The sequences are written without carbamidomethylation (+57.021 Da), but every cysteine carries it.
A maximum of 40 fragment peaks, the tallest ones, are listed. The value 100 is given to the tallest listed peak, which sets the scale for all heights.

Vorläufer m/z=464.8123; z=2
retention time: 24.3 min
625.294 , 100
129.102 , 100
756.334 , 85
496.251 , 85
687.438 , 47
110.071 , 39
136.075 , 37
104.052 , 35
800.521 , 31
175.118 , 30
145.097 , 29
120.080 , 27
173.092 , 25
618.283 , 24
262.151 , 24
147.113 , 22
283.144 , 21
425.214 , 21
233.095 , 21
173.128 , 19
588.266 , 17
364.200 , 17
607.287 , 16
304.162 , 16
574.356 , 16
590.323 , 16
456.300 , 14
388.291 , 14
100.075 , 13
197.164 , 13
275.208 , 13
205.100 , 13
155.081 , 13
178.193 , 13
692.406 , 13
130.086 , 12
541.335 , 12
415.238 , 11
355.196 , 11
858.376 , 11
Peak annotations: y1+ = 147.11, y2+ = 275.21, y3+ = 388.29, y5+ = 574.36, y6+ = 687.44, y7+ = 800.52, b5+ = 541.34, y1-H2O+ = 129.10, y1-NH3+ = 130.09, prec-NH3++ = 456.30
Call: KLLADLKK [medium] or KIIADIKK [very low]

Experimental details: Taxonomy: Homo sapiens. Conditions of this sample: material: retinal pigment epithelium, organelle-enriched fraction; clinical group: early AMD (Minnesota Grading System stage 2). Enzyme used for proteolysis: trypsin. Note that the instrument was Orbitrap Fusion Lumos.